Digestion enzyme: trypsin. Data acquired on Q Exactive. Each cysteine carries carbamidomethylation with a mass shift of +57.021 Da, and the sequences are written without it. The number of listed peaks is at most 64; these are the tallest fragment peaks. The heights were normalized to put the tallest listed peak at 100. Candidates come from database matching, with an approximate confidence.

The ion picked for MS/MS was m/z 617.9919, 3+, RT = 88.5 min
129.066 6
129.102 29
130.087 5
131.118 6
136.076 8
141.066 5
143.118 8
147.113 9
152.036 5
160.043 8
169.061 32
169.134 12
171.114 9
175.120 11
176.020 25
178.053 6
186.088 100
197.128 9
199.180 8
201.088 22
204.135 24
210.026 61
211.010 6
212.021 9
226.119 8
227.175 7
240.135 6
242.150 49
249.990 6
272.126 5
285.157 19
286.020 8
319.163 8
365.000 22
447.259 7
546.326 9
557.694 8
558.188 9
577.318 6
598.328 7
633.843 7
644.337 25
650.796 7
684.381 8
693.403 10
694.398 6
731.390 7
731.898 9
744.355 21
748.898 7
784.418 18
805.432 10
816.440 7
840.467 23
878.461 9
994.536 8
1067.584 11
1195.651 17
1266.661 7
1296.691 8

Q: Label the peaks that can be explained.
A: 147.113 = y1; 204.135 = y2; 319.163 = y3; 447.259 = y4; 546.326 = y5; 693.403 = y6; 840.467 = y7; 1067.584 = y9; 1195.651 = y11; 598.328 = y11^2; 1296.691 = y12; 684.381 = y13^2; 748.898 = y14^2; 784.418 = y15^2; 186.088 = b2; 285.157 = b3; 129.102 = y1-H2O; 130.087 = y1-NH3; 169.061 = b2-NH3; 272.126 = int. AEA

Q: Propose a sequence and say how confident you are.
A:
1) GQVAEATGANIFFVKDGK [confident, 99%]

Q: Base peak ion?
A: m/z 186.088: b2, the first 2 residues (GQ), charge 1+.